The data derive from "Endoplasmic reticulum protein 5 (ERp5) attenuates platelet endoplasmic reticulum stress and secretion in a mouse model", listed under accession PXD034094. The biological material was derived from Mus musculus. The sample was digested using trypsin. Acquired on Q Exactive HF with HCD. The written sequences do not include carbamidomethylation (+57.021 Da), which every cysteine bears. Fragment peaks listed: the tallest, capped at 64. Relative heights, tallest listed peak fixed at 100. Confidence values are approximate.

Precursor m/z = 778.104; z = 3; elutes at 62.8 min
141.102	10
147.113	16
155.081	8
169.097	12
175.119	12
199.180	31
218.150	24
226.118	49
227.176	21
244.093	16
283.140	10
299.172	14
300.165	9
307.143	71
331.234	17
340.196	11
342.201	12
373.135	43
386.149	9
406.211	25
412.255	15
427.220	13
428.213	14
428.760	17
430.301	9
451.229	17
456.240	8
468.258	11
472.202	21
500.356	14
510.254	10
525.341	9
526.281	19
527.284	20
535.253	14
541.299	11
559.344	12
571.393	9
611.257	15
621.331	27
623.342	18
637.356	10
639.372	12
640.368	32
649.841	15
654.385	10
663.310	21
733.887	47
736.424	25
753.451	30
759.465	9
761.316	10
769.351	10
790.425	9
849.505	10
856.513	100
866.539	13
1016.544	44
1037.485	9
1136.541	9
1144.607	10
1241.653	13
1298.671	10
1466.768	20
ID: LIANLEVIPAGPQCPTVEVIAK, probability 99%
Mods: only the fixed ones; Theoretical neutral mass: 2331.2872 Da; Bonds covered: 17 of 21; Residues whose order the peaks leave open: A3-N4, P9-A10, T16-V17
Peak annotations:
m/z 141.102: int PA-CO
m/z 147.113: y(1)
m/z 155.081: int GP
m/z 169.097: int PA
m/z 199.180: a(2)
m/z 218.150: y(2)
m/z 226.118: int PQ
m/z 227.176: b(2)
m/z 283.140: int GPQ
m/z 299.172: int IAN
m/z 331.234: y(3)
m/z 342.201: int LEV
m/z 386.149: int PQC
m/z 412.255: b(4)
m/z 427.220: int PTVE
m/z 428.213: int ANLE
m/z 428.760: y(8)(2+)
m/z 430.301: y(4)
m/z 451.229: int PAGPQ
m/z 525.341: b(5)
m/z 559.344: y(5)
m/z 611.257: int PAGPQC
m/z 621.331: y(11)(2+)
m/z 637.356: b(6)-NH3
m/z 639.372: int PTVEVI
m/z 649.841: y(12)(2+)
m/z 654.385: b(6)
m/z 733.887: y(14)(2+)
m/z 736.424: b(7)-NH3
m/z 753.451: b(7)
m/z 759.465: y(7)
m/z 790.425: y(15)(2+)
m/z 849.505: b(8)-NH3
m/z 856.513: y(8)
m/z 866.539: b(8)
m/z 1016.544: y(9)
m/z 1144.607: y(10)
m/z 1241.653: y(11)
m/z 1298.671: y(12)
m/z 1466.768: y(14)